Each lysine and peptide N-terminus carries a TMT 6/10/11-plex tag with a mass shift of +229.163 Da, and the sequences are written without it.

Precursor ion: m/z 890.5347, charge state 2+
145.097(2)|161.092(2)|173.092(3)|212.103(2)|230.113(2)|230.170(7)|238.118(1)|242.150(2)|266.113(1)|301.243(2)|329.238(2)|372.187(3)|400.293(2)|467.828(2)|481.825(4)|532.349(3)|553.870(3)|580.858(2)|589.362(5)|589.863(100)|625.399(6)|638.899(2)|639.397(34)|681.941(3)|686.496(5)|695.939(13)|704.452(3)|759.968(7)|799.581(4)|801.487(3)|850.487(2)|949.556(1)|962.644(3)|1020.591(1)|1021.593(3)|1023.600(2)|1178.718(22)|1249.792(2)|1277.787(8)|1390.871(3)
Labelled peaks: 161.09 -> y2; 329.24 -> b1; 686.50 -> b2; 799.58 -> b3; 962.64 -> b4; 1178.72 -> b6; 589.86 -> b6^2; 1277.79 -> b7; 639.40 -> b7^2; 1390.87 -> b8; 695.94 -> b8^2; 759.97 -> b9^2; 372.19 -> y4-18; 580.86 -> b6-18^2; 801.49 -> b10-18^2; 301.24 -> a1; 1249.79 -> a7; 145.10 -> int TA-28; 173.09 -> int TA; 212.10 -> int QT-18; 230.11 -> int QT; 242.15 -> int IQ; 230.17 -> tag ion
Hits:
#1 VKLYTDVIQTAA: 0.99
Calculated mass: 1779.0548 Da | Mass error: +0.0 ppm | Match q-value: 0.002 | Measured neutral mass: 1779.055 Da

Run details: Derived from Drosophila melanogaster. Digestion enzyme: trypsin. For these measurements the instrument was Orbitrap Fusion and fragmentation was done by HCD.